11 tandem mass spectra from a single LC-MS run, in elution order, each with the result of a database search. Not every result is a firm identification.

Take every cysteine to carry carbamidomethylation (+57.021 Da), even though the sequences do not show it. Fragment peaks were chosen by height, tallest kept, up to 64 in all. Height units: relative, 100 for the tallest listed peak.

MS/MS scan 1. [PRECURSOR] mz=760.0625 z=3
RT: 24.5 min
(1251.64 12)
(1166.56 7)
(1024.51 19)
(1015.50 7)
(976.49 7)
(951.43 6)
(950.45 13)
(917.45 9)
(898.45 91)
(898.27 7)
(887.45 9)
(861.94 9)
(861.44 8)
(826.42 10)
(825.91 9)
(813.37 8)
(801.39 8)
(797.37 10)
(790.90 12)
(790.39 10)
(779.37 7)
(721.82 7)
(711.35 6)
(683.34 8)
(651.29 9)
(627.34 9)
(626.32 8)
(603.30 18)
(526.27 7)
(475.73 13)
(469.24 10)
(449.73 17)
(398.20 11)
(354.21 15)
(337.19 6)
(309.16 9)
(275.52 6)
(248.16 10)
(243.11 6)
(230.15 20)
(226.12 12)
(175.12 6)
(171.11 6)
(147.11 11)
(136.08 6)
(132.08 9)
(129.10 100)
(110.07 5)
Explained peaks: y1-H2O+ 129.10 | y1+ 147.11 | PQ internal 226.12 | b2+ 230.15 | y2+ 248.16 | PQK internal 354.21 | PTQA internal 398.20 | y8++ 449.73 | PTQAA internal 469.24 | y5+ 603.30 | b13++ 626.32 | b6+ 627.34 | PPTPEE internal 651.29 | y20+++ 683.34 | y15++ 790.39 | y15++ M+1 790.90 | y7+ 801.39 | y16++ 825.91 | y16++ M+1 826.42 | y17++ 861.44 | y17++ M+1 861.94 | y8+ 898.45 | b20++ 1015.50 | y20++ 1024.51 | b13+ 1251.64
Proposed peptide: TKPTQAAGPSSPQKPPTPEETK selected as M+1
Reliability: 90%

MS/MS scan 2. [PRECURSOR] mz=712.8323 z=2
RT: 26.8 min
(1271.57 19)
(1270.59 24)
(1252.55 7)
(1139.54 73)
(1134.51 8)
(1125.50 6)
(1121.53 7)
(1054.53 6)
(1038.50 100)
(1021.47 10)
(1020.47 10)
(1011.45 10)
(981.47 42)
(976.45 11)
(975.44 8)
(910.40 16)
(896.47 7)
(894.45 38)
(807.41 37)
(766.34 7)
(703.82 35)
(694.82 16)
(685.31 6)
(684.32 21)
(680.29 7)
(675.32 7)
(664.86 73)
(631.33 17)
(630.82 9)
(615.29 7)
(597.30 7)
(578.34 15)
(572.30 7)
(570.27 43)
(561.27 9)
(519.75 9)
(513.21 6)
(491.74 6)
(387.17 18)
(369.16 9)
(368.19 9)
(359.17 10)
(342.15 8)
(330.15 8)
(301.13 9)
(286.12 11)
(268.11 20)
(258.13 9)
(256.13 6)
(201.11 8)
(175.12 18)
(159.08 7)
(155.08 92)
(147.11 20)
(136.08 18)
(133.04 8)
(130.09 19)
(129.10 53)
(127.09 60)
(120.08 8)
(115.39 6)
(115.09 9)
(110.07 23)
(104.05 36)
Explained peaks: immonium M 104.05 | immonium F 120.08 | a2+ 127.09 | y1-H2O+ 129.10 | y1-NH3+ 130.09 | y1+ 147.11 | b2+ 155.08 | TG internal 159.08 | a3+ 258.13 | b3-H2O+ 268.11 | b3+ 286.12 | PMT internal 330.15 | a4+ 359.17 | b4-H2O+ 369.16 | b4+ 387.17 | b6-H2O+ 513.21 | y11++ 519.75 | y12-H2O++ 561.27 | y12++ 570.27 | y5+ 578.34 | y14-H2O++ 675.32 | y14++ 684.32 | precursor-H2O++ 703.82 | y8+ 807.41 | y9+ 894.45 | y10+ 981.47 | y11-NH3+ 1021.47 | y11+ 1038.50 | y12-H2O+ 1121.53 | y12+ 1139.54 | y13+ 1270.59
Proposed peptide: GPMTGSSGGDR[+14.0157]GGFK
Reliability: 85%

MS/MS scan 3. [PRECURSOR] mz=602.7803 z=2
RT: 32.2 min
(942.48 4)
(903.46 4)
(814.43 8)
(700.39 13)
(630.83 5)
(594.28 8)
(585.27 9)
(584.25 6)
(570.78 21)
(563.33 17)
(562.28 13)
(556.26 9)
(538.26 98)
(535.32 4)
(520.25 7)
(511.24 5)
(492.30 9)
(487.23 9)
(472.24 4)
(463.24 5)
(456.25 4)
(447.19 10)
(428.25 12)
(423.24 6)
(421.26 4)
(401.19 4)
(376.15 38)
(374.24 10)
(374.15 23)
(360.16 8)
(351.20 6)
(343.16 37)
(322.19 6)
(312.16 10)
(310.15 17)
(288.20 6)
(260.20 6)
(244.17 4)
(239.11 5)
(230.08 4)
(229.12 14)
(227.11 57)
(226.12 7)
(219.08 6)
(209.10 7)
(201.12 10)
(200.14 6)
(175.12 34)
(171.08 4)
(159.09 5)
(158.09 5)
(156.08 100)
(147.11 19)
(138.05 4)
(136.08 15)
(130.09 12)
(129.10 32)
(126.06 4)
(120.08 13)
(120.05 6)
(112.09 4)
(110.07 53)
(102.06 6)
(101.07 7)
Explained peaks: immonium Q 101.07 | immonium H 110.07 | immonium R-NH3 112.09 | immonium F 120.08 | y1-NH3+ 158.09 | y1+ 175.12 | y2+ 322.19 | y3+ 421.26 | y8-NH3++ 463.24 | y5+ 563.33 | precursor-CH4SO++ 570.78 | y6+ 700.39 | y7+ 814.43 | y8+ 942.48
Proposed peptide: [+27.9949]-SM[+15.9949]QNHAAVFR
Reliability: 75%

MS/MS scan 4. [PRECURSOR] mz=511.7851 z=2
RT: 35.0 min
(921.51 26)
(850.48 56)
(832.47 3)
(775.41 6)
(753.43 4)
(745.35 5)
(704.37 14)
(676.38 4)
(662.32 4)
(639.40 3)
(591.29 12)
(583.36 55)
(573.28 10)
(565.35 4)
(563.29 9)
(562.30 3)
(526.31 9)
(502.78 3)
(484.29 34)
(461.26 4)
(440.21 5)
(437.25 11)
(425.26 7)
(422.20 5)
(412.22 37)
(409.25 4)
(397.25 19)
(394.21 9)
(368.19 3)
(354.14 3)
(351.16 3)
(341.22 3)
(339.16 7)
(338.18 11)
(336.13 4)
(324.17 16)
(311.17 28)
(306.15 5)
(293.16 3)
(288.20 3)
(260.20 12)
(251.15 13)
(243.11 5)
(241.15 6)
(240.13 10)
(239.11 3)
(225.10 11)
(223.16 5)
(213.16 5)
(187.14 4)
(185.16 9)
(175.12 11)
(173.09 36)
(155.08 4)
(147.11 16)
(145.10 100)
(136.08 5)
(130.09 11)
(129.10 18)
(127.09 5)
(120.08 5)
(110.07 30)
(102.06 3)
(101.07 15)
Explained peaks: immonium H 110.07 | y1-H2O+ 129.10 | y1-NH3+ 130.09 | a2+ 145.10 | y1+ 147.11 | b2-H2O+ 155.08 | b2+ 173.09 | IV-CO internal 185.16 | IV internal 213.16 | HL-CO internal 223.16 | SH internal 225.10 | HL internal 251.15 | y2+ 260.20 | VSH-H2O internal 306.15 | VSH internal 324.17 | SHL internal 338.18 | AD[-18.0106]GI internal 339.16 | y3+ 397.25 | a5+ 412.22 | b5-H2O+ 422.20 | IVSH internal 437.25 | b5+ 440.21 | y9++ 461.26 | y4+ 484.29 | precursor-H2O++ 502.78 | y5-H2O+ 565.35 | y5+ 583.36 | y8-H2O+ 832.47 | y8+ 850.48 | y9+ 921.51
Proposed peptide: TAD[-18.0106]GIVSHLK
Reliability: 85%

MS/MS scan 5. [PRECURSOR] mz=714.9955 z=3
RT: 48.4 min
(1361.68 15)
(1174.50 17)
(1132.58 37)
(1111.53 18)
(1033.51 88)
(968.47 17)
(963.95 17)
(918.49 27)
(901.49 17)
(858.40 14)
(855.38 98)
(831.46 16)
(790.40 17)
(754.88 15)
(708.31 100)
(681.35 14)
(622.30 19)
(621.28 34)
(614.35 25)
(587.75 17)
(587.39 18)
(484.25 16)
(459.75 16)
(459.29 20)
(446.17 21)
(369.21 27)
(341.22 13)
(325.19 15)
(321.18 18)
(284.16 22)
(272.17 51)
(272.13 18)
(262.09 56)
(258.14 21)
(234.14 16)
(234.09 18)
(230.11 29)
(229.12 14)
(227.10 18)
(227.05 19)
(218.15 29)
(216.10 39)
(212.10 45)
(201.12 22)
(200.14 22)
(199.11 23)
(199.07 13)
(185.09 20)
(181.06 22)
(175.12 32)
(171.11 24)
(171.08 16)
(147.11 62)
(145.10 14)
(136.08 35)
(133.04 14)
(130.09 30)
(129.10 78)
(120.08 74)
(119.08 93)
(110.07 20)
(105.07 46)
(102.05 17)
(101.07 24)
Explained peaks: immonium E 102.05 | immonium F 120.08 | y1-H2O+ 129.10 | y1-NH3+ 130.09 | immonium C(cam) 133.04 | y1+ 147.11 | a2+ 171.11 | b2+ 199.11 | y2+ 234.14 | y3+ 321.18 | b10++ 587.75 | y6+ 621.28 | y7+ 708.31 | y8+ 855.38 | y9+ 968.47 | b10+ 1174.50
Proposed peptide: TPELKEDSCNLFSGNESSK selected as M+1
Reliability: 90%

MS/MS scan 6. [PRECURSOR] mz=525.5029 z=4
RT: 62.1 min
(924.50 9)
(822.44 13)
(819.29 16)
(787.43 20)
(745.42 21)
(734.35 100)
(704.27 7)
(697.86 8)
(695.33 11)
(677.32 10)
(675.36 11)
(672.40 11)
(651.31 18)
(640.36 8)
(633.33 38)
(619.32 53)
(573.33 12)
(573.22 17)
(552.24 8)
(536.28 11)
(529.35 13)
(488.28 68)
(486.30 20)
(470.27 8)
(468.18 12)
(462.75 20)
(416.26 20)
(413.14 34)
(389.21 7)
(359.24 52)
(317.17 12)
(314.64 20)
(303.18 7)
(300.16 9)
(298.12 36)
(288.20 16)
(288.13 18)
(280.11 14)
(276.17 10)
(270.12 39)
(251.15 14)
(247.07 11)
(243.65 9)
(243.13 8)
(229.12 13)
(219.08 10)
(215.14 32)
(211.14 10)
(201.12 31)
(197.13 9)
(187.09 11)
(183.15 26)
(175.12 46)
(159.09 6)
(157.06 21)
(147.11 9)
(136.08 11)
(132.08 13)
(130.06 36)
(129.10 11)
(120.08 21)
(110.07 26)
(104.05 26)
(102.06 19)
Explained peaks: immonium E 102.06 | immonium M 104.05 | immonium H 110.07 | y1+ 175.12 | y4++ 243.65 | y2+ 276.17 | y8++ 462.75 | y4+ 486.30 | b5+ 573.22 | y5+ 573.33 | y11++ 640.36 | y6+ 672.40 | b6+ 704.27 | y7+ 787.43 | b7+ 819.29
Proposed peptide: N[+0.9840]GRDEMDIELHDVSPITR selected as M+1
Reliability: 90%

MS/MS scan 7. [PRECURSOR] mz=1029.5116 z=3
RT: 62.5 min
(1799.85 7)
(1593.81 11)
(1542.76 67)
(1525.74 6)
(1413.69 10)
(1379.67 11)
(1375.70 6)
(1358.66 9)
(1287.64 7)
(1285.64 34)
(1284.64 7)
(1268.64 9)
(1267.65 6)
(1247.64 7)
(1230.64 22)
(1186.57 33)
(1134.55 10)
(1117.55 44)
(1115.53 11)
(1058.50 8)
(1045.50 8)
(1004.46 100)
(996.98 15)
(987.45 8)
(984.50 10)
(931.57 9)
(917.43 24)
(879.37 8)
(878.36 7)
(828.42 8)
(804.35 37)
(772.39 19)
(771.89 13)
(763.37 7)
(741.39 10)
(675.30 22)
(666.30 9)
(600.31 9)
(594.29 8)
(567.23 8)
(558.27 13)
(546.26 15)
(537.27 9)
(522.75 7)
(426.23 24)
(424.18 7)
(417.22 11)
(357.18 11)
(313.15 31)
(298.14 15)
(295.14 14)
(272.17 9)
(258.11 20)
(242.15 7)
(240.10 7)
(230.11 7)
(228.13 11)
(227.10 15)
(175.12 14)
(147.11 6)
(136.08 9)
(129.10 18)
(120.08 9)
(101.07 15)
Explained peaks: immonium Q 101.07 | y1+ 175.12 | EP internal 227.10 | IN internal 228.13 | QE-CO internal 230.11 | QE-H2O internal 240.10 | QL internal 242.15 | QE internal 258.11 | PSQ-H2O internal 295.14 | PSQ internal 313.15 | VQE internal 357.18 | y3+ 417.22 | PSQL internal 426.23 | b9++ 522.75 | y4+ 546.26 | b10++ 558.27 | y5+ 675.30 | b6+ 741.39 | b14-NH3++ 763.37 | b14++ 771.89 | b14++ M+1 772.39 | y6+ 804.35 | b7+ 828.42 | y7+ 917.43 | b18++ 984.50 | y8-NH3+ 987.45 | y8+ 1004.46 | b10+ 1115.53 | y9+ 1117.55 | b11+ 1186.57 | y10+ 1230.64 | b12-H2O+ 1267.65 | b12-H2O+ M+1 1268.64 | b12+ 1285.64 | b13+ 1413.69 | b14-NH3+ 1525.74 | b14+ 1542.76 | y15+ 1799.85
Proposed peptide: KINQQESTDAAVQEPSQLISLEEENQR selected as M+2
Reliability: 99%

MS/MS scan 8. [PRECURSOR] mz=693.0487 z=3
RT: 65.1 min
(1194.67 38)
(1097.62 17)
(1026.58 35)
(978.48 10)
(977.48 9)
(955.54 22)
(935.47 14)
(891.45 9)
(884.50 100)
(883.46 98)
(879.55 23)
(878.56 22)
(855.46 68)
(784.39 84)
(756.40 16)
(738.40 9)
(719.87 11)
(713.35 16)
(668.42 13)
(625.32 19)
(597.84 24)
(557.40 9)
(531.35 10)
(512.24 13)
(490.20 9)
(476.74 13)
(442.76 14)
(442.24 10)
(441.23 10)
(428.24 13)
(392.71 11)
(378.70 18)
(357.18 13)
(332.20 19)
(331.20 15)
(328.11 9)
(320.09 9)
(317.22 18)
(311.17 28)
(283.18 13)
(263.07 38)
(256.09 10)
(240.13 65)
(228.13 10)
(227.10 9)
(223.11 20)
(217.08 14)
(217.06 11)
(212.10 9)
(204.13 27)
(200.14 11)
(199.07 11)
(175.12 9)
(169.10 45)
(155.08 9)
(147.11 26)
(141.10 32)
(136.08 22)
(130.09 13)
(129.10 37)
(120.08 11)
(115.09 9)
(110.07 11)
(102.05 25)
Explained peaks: immonium E 102.05 | a1+ 129.10 | y1-NH3+ 130.09 | y1+ 147.11 | PAA internal 240.13 | PAAA internal 311.17 | PDD internal 328.11 | b6++ 357.18 | b3+ 442.24 | y8++ 442.76 | y5+ 557.40 | y12++ 597.84 | PDDLAL internal 625.32 | b6+ 713.35 | a7+ 756.40 | b7+ 784.39 | a8+ 855.46 | b8+ 883.46 | y8+ 884.50 | y9+ 955.54 | y10+ 1026.58 | y11+ 1097.62 | y12+ 1194.67
Proposed peptide: K[+27.9949]REEAAAVPAAAPDDLALLK
Reliability: 70%

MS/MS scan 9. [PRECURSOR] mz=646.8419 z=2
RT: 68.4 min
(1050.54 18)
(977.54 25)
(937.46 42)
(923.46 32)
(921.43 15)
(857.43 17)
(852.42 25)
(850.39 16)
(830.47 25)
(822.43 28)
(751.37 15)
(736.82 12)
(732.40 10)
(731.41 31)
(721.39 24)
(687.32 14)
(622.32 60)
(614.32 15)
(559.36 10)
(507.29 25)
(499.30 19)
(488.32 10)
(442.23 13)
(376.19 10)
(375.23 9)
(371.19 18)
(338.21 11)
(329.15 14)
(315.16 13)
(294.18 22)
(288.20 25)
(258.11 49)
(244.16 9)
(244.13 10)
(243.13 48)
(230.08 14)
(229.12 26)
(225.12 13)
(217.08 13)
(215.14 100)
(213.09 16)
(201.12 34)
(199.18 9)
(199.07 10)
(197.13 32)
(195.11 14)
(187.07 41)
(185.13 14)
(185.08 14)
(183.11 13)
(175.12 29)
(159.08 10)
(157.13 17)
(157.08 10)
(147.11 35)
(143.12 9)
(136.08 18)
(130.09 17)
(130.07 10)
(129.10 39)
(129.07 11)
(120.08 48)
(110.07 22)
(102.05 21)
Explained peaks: a1+ 102.05 | immonium F 120.08 | y1-H2O+ 129.10 | y1-NH3+ 130.09 | y1+ 147.11 | a2+ 215.14 | b2-H2O+ 225.12 | b2+ 243.13 | y2+ 294.18 | VN[+0.9840]N internal 329.15 | b3-H2O+ 338.21 | y4+ 507.29 | y5+ 622.32 | y6+ 721.39 | y7+ 822.43 | y8+ 937.46 | y9+ 1050.54
Proposed peptide: ELLDTVN[+0.9840]NVFK
Reliability: 95%
Runners-up: ELLDTVNN[+0.9840]VFK [5%]
The peaks do not settle the modification site.

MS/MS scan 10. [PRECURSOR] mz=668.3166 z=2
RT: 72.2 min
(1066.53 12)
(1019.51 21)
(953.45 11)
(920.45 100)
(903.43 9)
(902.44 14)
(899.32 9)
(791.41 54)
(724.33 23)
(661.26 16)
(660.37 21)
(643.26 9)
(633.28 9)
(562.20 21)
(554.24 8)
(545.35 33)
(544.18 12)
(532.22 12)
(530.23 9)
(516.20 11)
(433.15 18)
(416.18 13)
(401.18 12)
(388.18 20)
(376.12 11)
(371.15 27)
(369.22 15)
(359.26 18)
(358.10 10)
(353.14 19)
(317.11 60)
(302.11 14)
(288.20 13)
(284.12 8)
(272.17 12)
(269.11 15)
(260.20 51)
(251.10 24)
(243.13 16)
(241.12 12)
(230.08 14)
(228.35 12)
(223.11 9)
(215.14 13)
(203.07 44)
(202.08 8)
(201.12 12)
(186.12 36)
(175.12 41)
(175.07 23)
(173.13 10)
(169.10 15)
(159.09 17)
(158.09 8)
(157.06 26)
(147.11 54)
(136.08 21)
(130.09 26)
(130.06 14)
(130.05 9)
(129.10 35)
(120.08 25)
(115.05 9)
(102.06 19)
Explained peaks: immonium E 102.06 | y1-H2O+ 129.10 | y1-NH3+ 130.09 | y1+ 147.11 | immonium W 159.09 | a2+ 202.08 | b2+ 230.08 | y2+ 260.20 | b3+ 317.11 | EMD-H2O internal 358.10 | y3+ 359.26 | EMD internal 376.12 | a4+ 388.18 | DWV internal 401.18 | b4+ 416.18 | MDW internal 433.15 | MDWV internal 532.22 | y4+ 545.35 | EMDW internal 562.20 | y5+ 660.37 | y6+ 791.41 | y7-H2O+ 902.44 | y7-NH3+ 903.43 | y7+ 920.45 | y8+ 1019.51
Proposed peptide: [+27.9949]-SNSVEMDWVLK
Reliability: 90%

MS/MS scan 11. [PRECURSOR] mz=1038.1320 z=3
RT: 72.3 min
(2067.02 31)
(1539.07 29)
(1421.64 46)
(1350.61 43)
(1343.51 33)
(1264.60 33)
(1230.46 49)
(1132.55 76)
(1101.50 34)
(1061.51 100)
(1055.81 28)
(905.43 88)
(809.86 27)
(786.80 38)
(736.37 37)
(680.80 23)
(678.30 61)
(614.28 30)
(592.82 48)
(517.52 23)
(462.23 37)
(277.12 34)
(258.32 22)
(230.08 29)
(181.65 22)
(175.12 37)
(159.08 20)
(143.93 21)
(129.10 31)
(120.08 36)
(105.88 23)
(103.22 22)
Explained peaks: immonium F 120.08 | AS internal 159.08 | y1+ 175.12 | ND internal 230.08 | y4+ 462.23 | y6+ 678.30 | b15-H2O++ 786.80 | y16-NH3++ 809.86 | y8+ 905.43 | y10+ 1061.51 | y11+ 1132.55 | b12-H2O+ 1230.46 | b13-H2O+ 1343.51 | y13+ 1350.61 | y14+ 1421.64
Proposed peptide: EPGGGSFRDDDDINDVASMAGVNLSEESAR selected as M+2
Reliability: 85%

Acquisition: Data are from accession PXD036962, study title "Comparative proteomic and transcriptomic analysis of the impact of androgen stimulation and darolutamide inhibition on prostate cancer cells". The specimen is from Homo sapiens. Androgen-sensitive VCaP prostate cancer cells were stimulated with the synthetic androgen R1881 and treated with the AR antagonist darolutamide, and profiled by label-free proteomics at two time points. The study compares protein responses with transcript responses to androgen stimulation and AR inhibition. Sample conditions: strain: VCaP; material: prostate cancer cell line. The proteins underwent trypsin digestion. Spectra were recorded on Q Exactive Plus using HCD fragmentation.